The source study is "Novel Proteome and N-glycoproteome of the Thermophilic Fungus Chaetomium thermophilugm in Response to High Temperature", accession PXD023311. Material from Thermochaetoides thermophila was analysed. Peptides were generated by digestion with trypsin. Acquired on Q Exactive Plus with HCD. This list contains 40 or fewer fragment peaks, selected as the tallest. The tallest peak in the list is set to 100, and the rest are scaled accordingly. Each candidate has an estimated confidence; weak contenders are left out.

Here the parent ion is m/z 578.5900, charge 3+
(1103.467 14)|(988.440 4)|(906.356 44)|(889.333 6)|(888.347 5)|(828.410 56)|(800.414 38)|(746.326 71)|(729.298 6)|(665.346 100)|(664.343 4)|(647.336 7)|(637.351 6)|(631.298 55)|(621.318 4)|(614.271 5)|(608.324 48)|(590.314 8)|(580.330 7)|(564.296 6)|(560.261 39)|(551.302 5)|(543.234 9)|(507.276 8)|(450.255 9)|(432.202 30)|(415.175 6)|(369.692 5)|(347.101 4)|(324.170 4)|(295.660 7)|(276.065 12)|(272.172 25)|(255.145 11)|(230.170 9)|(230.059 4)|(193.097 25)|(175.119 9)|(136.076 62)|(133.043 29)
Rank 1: no confident match